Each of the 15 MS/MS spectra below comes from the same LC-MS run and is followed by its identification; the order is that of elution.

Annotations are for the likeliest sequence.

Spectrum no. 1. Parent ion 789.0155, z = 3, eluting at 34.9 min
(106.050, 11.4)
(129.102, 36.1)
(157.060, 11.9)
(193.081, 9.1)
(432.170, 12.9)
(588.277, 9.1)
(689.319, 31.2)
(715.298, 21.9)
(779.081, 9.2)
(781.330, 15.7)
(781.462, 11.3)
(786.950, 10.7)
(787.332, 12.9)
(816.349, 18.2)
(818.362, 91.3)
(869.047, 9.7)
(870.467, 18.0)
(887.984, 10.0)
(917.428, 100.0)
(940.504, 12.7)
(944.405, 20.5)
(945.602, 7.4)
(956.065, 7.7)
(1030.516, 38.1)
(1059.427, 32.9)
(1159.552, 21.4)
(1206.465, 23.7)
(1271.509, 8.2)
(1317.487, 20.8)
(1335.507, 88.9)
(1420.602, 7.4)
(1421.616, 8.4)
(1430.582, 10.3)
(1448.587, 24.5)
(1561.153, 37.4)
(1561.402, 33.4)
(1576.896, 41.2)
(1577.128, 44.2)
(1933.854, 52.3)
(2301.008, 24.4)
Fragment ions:
  917.43 y9
  818.36 y8
  1335.51 b11
  1933.85 b16
  1030.52 y10
  1059.43 b9
  689.32 y7
  1448.59 b12
  1206.47 b10
  715.30 b6
  1159.55 y11
  1317.49 b11-H2O
  944.41 b8
  816.35 b7
  432.17 y5
  1430.58 b12-H2O
  588.28 y6
  1421.62 y13
  1271.51 b11-CH4SO
  1420.60 a12
Proposed sequence: REGEDQTQDM[+15.9949]ELVETRPSGDG (very high, 99%)
Molecular formula: C92H149N29O42S | Matched intensity: 63% | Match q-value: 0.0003

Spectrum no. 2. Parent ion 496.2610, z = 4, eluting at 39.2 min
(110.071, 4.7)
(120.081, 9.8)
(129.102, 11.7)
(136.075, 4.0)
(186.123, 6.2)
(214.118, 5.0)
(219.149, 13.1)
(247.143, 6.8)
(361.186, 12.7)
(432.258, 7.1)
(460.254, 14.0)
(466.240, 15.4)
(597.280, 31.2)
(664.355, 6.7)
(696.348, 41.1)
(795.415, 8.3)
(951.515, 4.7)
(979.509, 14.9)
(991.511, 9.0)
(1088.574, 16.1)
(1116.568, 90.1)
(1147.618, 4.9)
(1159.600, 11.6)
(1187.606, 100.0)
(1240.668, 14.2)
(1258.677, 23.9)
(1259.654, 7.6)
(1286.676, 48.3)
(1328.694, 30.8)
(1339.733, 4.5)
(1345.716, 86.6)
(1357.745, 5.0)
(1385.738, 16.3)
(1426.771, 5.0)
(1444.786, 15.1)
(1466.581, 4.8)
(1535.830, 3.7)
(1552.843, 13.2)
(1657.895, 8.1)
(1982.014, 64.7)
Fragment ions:
  1187.61 b10
  1116.57 b9
  1982.01 parent
  1286.68 b11
  696.35 y6
  597.28 y5
  1258.68 a11
  1385.74 b12
  1088.57 a9
  466.24 y4
  979.51 b8
  991.51 parent++
  795.42 y7
  1357.75 a12
  110.07 Imm-H
  951.52 a8
  136.08 Imm-Y
Proposed sequence: MRLRTYSAHAVVMYARG (high, 90%)
Molecular formula: C86H140N28O22S2 | Matched intensity: 62% | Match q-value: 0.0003

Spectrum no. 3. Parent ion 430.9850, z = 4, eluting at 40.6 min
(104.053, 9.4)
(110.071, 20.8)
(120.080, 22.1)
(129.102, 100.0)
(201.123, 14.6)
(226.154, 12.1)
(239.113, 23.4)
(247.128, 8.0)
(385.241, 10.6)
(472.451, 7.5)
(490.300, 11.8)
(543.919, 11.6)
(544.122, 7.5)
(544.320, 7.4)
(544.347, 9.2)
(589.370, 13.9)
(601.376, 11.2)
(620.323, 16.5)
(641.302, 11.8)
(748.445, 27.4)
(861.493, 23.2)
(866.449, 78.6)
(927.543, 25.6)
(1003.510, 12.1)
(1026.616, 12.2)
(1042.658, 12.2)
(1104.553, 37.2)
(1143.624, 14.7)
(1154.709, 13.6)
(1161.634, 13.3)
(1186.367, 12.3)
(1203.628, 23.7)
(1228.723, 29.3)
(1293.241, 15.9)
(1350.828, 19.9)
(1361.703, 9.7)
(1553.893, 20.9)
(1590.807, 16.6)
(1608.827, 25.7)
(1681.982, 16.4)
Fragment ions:
  866.45 y7
  1104.55 y9
  1203.63 y10
  120.08 Imm-F
  110.07 Imm-H
  1590.81 y13-NH3
  1003.51 y8
  641.30 y5
  247.13 y2
Proposed sequence: LKEFVTHPKWAHLD (high, 90%)
Molecular formula: C82H121N21O20 | Matched intensity: 29% | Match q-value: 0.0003

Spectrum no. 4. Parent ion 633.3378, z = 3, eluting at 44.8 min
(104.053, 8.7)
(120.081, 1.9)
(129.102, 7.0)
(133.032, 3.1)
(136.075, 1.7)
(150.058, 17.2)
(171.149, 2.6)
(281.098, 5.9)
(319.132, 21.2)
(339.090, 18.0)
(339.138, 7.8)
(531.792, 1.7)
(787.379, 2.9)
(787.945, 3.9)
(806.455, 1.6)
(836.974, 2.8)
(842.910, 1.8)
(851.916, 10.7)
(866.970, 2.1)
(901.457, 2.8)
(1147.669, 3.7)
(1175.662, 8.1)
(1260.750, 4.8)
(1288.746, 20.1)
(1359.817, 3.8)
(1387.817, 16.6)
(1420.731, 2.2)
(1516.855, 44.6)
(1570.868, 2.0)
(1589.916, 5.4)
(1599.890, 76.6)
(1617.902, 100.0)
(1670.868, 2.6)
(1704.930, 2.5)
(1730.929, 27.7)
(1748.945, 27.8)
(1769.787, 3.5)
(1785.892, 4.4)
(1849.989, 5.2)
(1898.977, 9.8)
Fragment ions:
  1617.90 b14
  1599.89 b14-H2O
  1516.86 b13
  1748.95 b15
  1730.93 b15-H2O
  1288.75 b11
  150.06 y1
  1387.82 b12
  104.05 Imm-M
  1175.66 b10
  281.10 y2
  1589.92 a14
  1260.75 a11
  1359.82 a12
  1147.67 a10
  531.79 b9++
  806.46 b7-H2O
Proposed sequence: NNTLRKPTHIIVETMM (high, 90%)
Molecular formula: C81H140N24O24S2 | Matched intensity: 75% | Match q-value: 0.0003

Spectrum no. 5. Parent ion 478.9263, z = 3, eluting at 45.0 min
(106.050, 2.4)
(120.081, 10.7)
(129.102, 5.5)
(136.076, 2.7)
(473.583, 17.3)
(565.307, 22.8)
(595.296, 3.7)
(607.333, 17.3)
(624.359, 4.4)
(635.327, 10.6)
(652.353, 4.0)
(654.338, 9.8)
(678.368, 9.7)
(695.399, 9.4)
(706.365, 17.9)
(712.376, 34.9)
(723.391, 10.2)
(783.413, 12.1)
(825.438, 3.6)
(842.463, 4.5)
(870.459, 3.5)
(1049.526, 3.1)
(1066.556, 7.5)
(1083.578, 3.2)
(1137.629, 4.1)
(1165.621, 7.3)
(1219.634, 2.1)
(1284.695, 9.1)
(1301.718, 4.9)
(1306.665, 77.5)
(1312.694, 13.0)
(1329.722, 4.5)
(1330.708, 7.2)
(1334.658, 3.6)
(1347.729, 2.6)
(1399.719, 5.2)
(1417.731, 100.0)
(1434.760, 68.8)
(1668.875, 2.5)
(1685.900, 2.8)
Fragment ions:
  1306.67 y11
  1434.76 parent
  712.38 y6
  565.31 y5
  706.37 b6-NH3
  1312.69 b11-NH3
  783.41 y7
  120.08 Imm-F
  635.33 b5-NH3
  723.39 b6
  695.40 a6
  1066.56 b9-NH3
  1165.62 b10-NH3
  1301.72 a11
  1329.72 b11
  842.46 a7
  624.36 a5
  652.35 b5
  870.46 b7
  1083.58 b9
  136.08 Imm-Y
  106.05 y1
Proposed sequence: KGRFYAFGRVFS (very high, 99%)
Molecular formula: C69H99N19O15 | Matched intensity: 62% | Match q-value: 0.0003

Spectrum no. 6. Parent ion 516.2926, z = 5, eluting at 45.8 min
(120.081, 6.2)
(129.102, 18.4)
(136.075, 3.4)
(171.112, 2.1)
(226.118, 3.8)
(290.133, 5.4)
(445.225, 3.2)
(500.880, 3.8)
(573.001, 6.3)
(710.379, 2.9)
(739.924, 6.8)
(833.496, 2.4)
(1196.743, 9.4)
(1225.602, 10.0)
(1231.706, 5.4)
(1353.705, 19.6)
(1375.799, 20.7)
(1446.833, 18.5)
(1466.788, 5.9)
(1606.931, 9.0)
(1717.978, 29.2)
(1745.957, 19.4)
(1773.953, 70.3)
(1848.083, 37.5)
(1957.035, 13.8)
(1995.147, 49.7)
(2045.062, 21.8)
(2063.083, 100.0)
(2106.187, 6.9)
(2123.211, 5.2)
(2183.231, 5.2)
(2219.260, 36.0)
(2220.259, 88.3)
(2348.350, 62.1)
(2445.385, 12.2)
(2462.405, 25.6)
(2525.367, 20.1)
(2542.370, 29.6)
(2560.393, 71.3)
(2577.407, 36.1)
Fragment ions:
  2220.26 y17
  2348.35 y18
  1995.15 y15
  1848.08 y14
  2577.41 parent
  1717.98 y13-NH3
  2462.41 y19
  129.10 y1-H2O
  2445.39 y19-NH3
  1606.93 y12
  2106.19 y16-NH3
  739.92 y11++
  120.08 Imm-F
  1231.71 y19++
  2123.21 y16
  136.08 Imm-Y
Proposed sequence: DNKPQFLQKFYKIRLPEREK (high, 90%)
Molecular formula: C119H189N33O31 | Matched intensity: 44% | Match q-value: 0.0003

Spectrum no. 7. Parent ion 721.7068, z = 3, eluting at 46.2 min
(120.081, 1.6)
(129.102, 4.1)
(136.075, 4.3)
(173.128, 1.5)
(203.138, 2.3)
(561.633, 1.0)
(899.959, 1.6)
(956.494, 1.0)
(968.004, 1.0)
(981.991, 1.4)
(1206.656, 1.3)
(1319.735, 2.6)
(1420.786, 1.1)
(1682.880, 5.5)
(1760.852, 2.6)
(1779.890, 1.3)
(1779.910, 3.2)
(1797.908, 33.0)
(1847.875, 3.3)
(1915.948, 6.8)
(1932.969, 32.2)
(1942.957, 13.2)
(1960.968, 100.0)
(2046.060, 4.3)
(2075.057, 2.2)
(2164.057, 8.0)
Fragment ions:
  1960.97 b17
  1797.91 b16
  1932.97 a17
  1942.96 b17-H2O
  1682.88 b15
  136.08 Imm-Y
  1779.91 b16-H2O
  1319.74 b12
  203.14 y2
  120.08 Imm-F
  173.13 a2
  981.99 y17++
  1206.66 b11
  1420.79 b13
Proposed sequence: SIAKRYSTNGKITFDDYIA (high, 90%)
Molecular formula: C97H151N25O31 | Matched intensity: 84% | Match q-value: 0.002

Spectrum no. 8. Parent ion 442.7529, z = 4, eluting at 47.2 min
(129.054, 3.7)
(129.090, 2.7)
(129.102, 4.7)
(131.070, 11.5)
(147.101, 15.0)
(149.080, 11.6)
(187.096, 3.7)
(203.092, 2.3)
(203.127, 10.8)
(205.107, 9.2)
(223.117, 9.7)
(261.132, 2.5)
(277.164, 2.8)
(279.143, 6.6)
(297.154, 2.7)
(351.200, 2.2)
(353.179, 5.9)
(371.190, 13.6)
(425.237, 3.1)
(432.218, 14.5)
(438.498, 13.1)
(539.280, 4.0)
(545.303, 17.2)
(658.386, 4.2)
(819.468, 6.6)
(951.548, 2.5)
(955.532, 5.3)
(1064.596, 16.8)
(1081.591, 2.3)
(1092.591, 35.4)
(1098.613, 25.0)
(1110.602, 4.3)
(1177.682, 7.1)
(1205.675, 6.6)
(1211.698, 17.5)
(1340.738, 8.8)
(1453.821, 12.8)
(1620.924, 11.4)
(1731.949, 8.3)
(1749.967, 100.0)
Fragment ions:
  1092.59 b9-H2O
  1098.61 y8
  1211.70 y9
  545.30 y4
  432.22 y3
  438.50 parent-NH3++++
  1453.82 y11
  149.08 b3-H2O++
  1620.92 b13
  1340.74 y10
  1205.68 b10-H2O
  955.53 b8-H2O
  1110.60 b9
  658.39 y5
  539.28 b5-H2O
  297.15 b3-H2O
  951.55 y7
  1081.59 y8-NH3
Proposed sequence: EGKIEIFRHILQRE (very high, 99%)
Molecular formula: C79H130N24O22 | Matched intensity: 44% | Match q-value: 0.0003

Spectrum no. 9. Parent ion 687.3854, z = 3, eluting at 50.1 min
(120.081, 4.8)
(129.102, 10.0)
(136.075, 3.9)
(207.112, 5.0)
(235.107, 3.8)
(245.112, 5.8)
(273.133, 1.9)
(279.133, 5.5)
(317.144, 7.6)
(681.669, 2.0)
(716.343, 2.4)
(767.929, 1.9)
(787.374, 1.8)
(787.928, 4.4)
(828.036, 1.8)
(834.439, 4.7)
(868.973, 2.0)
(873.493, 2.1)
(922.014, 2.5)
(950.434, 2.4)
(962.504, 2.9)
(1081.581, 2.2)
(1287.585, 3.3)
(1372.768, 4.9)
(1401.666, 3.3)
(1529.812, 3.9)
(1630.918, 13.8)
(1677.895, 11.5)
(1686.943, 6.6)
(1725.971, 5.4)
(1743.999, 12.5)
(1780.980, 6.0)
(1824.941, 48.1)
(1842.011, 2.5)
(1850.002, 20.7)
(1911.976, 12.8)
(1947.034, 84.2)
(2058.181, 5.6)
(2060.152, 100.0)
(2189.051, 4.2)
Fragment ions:
  1947.03 y17
  1850.00 y16
  1630.92 b14
  1744.00 b15
  317.14 y3
  1686.94 y15
  1725.97 b15-H2O
  136.08 Imm-Y
Proposed sequence: IPYISSREKIDISKIPNS (high, 90%)
Molecular formula: C92H154N24O29 | Matched intensity: 36% | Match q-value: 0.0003

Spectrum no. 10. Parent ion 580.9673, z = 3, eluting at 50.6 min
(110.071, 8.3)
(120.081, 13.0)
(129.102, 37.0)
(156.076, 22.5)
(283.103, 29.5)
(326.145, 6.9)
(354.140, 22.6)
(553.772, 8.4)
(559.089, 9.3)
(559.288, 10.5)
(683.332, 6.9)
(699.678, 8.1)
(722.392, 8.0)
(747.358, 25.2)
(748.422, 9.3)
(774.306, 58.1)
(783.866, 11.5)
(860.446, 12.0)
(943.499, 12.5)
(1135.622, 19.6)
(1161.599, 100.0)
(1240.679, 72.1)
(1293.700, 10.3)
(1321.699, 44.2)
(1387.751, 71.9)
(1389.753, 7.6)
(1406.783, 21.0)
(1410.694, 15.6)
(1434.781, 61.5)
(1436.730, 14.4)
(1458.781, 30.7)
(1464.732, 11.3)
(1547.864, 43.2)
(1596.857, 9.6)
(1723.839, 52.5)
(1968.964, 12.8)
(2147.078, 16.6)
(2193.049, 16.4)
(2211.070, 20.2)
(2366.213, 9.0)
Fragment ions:
  1240.68 y10
  1387.75 y11
  1458.78 y12
  283.10 b3
  354.14 b4
  156.08 y1
  120.08 Imm-F
  110.07 Imm-H
  326.15 a4
Proposed sequence: [-17.0265]-QGNAFSQMKKLQQLH (high, 90%)
Molecular formula: C76H121N23O22S | Matched intensity: 28% | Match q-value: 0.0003
Probable second peptide in the scan: LPQSYLIHEHM[+15.9949]VITDRIEN (4+), giving y6 747.36, y7 860.45, b12 1464.73, y18 2211.07

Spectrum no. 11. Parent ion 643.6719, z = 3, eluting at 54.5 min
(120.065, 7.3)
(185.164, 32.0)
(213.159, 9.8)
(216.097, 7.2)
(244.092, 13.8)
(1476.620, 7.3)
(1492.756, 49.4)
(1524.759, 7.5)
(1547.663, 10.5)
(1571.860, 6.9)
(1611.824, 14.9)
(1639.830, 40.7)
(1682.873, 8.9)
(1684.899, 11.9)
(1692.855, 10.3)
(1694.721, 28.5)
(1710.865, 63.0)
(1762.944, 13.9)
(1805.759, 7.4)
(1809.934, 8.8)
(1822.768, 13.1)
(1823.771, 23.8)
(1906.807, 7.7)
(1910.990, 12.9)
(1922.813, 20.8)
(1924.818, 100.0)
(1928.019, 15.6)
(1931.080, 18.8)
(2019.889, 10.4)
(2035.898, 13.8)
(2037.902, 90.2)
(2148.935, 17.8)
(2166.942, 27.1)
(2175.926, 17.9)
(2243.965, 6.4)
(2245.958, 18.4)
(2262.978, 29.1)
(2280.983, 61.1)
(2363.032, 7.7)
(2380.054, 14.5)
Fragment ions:
  1710.87 b15
  1492.76 b13
  1639.83 b14
  1692.86 b15-H2O
  1682.87 a15
  1809.93 b16
  120.07 y1
Proposed sequence: VSKTSYLLREGEEFAVT (high, 90%)
Molecular formula: C86H137N21O29 | Matched intensity: 21% | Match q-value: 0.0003

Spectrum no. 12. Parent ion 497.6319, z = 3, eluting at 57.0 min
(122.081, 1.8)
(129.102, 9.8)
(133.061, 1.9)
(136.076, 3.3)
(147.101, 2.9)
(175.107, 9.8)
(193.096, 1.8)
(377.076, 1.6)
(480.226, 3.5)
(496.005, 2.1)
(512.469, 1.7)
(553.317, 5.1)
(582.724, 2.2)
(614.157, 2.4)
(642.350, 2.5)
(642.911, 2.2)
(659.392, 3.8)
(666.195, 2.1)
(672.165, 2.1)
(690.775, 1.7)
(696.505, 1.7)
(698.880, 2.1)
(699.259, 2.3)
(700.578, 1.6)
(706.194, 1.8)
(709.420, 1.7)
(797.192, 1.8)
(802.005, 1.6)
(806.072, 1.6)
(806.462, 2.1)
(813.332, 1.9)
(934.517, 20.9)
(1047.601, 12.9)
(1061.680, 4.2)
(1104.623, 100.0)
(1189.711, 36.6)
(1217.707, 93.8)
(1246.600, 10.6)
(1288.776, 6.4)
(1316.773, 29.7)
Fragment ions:
  1104.62 b11
  1217.71 b12
  1189.71 a12
  1316.77 b13
  934.52 b9
  1047.60 b10
  175.11 y2
  1288.78 a13
  806.46 b8
Proposed sequence: RGALGTLHQLGIVVG (high, 90%)
Molecular formula: C66H115N21O18 | Matched intensity: 78% | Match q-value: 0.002

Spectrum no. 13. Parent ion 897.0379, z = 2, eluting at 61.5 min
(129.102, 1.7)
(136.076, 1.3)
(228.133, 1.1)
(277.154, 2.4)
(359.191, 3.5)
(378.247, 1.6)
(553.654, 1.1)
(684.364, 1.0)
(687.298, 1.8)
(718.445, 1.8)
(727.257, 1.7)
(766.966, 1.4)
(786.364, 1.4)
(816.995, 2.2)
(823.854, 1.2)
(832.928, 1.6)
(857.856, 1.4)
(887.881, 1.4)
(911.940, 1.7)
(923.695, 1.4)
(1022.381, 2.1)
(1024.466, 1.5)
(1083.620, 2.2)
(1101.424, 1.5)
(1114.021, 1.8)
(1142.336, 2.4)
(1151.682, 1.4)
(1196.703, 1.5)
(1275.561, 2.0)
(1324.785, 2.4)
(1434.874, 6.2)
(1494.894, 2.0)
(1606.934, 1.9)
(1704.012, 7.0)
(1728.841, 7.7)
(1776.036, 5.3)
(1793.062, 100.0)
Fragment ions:
  1793.06 parent
  1704.01 b16
  1434.87 b13
  359.19 y4
  1324.79 y12
  1083.62 y10
  817.00 b15++
  1494.89 y14
  1196.70 y11
  228.13 b2
Proposed sequence: NLAGLKILRVINEPTAA (very high, 99%)
Molecular formula: C80H141N23O23 | Matched intensity: 70% | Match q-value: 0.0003

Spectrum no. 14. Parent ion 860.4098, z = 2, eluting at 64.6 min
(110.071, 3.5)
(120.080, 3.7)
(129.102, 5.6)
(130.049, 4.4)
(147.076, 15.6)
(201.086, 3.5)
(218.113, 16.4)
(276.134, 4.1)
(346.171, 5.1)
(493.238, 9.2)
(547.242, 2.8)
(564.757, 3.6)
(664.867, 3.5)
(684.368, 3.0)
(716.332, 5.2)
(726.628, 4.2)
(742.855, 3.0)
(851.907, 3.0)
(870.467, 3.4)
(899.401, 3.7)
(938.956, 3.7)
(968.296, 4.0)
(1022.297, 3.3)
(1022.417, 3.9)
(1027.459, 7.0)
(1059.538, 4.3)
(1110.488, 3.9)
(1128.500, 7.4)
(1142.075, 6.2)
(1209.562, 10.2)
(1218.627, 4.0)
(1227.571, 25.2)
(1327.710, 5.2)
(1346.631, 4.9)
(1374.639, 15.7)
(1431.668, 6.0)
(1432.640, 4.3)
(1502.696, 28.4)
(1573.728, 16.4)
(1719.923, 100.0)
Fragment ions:
  1502.70 b14
  1227.57 b11
  218.11 y2
  1573.73 b15
  1374.64 b12
  147.08 y1
  1209.56 b11-H2O
  493.24 y5
  1128.50 b10
  1027.46 b9
  1431.67 b13
  716.33 b13++
  346.17 y4
  130.05 y1-NH3
  276.13 FQ internal
  1218.63 y11
  1110.49 b10-H2O
  120.08 Imm-F
  899.40 b8
  564.76 b10++
  201.09 y2-NH3
  110.07 Imm-H
  742.86 b14-H2O++
Proposed sequence: DNGQSLHFQTVFGAAQ (very high, 99%)
Molecular formula: C75H110N22O25 | Matched intensity: 55% | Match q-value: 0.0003

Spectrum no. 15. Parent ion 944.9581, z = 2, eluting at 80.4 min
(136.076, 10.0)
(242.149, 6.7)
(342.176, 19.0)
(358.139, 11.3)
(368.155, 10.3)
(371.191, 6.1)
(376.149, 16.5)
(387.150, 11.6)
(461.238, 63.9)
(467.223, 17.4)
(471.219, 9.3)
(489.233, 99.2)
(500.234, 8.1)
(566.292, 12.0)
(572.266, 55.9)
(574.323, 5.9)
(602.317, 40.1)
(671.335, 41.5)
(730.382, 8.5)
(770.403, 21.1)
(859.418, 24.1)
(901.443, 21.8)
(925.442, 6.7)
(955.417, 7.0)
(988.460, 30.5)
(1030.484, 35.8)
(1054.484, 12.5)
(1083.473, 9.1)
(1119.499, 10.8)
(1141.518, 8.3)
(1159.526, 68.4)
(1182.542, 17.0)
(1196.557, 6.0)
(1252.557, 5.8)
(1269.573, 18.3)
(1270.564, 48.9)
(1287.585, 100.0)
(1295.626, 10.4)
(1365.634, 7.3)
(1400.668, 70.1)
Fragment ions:
  1287.59 y11
  489.23 b4
  1400.67 y12
  1159.53 y10
  461.24 a4
  572.27 y5
  1270.56 y11-NH3
  671.34 y6
  602.32 b5
  1030.48 y9
  988.46 b8
  859.42 b7
  901.44 y8
  770.40 y7
  342.18 y3
  1269.57 y11-H2O
  467.22 VTEH internal
  376.15 b3
  387.15 QEE internal
  358.14 b3-H2O
  1119.50 b9
  368.16 TEH internal
  136.08 Imm-Y
  471.22 y4
  730.38 b6
  1141.52 y10-H2O
  500.23 IQEE internal
  242.15 IQ internal
  371.19 IQE internal
  574.32 a5
Proposed sequence: [-17.0265]-QTYIIQEEMVVTEHVS (very high, 99%)
Molecular formula: C83H129N19O29S | Matched intensity: 91% | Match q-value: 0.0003

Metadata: The sample was obtained from Bos taurus. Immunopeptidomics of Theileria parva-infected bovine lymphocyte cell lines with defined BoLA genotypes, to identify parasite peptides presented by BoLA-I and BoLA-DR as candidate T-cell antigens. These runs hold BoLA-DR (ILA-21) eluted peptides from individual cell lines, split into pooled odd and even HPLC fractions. These peptides were analyzed without prior protease digestion.